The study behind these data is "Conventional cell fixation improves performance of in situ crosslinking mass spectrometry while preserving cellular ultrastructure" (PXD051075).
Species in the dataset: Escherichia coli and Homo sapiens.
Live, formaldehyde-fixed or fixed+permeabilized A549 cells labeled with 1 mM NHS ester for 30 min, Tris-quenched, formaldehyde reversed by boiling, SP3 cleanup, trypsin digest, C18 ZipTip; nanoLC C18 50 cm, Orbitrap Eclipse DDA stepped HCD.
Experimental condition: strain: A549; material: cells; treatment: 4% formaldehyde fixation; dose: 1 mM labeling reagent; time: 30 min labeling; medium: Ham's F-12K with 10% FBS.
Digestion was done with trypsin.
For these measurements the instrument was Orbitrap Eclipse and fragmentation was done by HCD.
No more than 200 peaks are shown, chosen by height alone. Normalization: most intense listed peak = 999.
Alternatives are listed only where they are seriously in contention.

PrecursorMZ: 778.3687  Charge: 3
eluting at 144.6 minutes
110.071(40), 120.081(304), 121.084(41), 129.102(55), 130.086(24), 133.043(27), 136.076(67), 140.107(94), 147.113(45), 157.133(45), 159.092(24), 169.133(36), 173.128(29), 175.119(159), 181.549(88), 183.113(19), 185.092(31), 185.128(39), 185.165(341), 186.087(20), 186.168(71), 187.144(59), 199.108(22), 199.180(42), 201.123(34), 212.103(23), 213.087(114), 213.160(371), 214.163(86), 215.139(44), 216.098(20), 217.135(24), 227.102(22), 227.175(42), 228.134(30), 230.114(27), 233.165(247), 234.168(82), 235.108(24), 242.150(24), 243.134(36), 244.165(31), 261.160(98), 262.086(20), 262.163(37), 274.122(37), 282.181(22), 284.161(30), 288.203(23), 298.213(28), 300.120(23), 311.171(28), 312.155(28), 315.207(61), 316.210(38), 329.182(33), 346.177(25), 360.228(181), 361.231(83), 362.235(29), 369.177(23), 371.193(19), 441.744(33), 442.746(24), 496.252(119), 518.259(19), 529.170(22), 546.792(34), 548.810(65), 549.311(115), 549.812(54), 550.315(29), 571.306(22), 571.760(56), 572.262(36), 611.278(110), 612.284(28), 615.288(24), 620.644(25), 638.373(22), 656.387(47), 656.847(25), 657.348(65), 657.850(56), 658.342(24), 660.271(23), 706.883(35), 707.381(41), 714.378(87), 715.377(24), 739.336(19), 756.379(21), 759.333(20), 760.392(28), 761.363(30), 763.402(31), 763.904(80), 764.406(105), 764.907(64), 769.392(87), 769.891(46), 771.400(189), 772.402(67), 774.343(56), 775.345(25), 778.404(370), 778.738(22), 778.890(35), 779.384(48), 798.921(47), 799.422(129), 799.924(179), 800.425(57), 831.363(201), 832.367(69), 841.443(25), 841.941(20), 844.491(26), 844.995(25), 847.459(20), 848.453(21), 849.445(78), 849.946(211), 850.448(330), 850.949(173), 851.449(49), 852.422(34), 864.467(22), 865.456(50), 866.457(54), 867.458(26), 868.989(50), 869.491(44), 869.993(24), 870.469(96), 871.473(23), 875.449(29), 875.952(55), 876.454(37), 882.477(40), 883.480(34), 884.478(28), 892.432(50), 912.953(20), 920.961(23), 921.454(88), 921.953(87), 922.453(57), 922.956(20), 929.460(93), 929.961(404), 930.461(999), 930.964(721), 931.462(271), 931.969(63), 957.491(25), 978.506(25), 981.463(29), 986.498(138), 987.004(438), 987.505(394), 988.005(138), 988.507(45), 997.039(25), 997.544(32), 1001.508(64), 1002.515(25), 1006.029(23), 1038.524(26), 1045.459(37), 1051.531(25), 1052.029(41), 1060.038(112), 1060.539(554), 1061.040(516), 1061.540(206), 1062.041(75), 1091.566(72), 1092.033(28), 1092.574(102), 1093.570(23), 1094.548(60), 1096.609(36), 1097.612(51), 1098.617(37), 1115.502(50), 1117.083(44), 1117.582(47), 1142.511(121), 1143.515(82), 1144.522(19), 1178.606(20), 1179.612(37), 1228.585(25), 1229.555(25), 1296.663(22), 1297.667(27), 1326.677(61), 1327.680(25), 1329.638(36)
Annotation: 120.081 [Imm-F]; 121.084 [Imm-F isotope]; 136.076 [Imm-Y]; 157.133 [a2]; 175.119 [y1]; 185.128 [b2]; 298.213 [b3]; 496.252 [y4]; 571.306 [b6]; 571.760 [y10++]; 572.262 [y10++ isotope]; 611.278 [y5]; 612.284 [y5 isotope]; 774.343 [y6]; 775.345 [y6 isotope]; 831.363 [y7]; 832.367 [y7 isotope]; 957.491 [b10]; 1045.459 [y9]; 1142.511 [y10]; 1143.515 [y10 isotope]; 1144.522 [y10 2nd isotope]; 1229.555 [y11]
Candidate sequences:
1. ALIESGLGTDFSPDVGYN[+0.9840]GYTR - 0.90
Modified residues: deamidation on N18
Chemical formula: C103H153N25O37
Calculated mass: 2332.0859 Da
Precursor error: -0.7 ppm
Matched intensity: 11%
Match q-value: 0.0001
Observed mass: 2332.084 Da
Order not shown by the fragments: A1-L2, E4-G6, L7-D10, D14-V15, G19-T21